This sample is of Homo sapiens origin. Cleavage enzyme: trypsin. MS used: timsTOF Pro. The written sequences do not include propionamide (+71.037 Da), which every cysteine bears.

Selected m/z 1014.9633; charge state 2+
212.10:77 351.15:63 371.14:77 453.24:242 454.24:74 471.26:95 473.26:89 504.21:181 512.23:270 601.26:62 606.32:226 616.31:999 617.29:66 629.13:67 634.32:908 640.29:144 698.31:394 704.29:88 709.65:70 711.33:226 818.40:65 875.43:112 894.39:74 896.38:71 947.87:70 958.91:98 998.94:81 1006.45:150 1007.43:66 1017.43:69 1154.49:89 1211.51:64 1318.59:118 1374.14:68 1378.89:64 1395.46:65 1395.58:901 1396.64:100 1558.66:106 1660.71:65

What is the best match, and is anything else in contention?
  IQQTYPSGGEEQAQYCR (prob. 99%)

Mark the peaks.
453.24	b4-H2O
471.26	b4
512.23	y3
606.32	a5
616.31	b5-H2O
617.29	b5-NH3
634.32	b5
640.29	y4
698.31	y12++
711.33	y5
875.43	b8
894.39	y15++
1006.45	parent-NH3++
1154.49	y9
1211.51	y10
1318.59	b12
1558.66	y13

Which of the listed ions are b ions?
b4, b5, b8 and b12.

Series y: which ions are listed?
y3, y4, y5, y9, y10, y12, y13 and y15.

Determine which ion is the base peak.
Ion: b5-H2O. m/z: 616.31. Corresponds to the first 5 residues (IQQTY), charge 1+ after loss of water.

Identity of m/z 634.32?
m/z: 634.32 | Ion: b5 | Description: the first 5 residues (IQQTY), charge 1+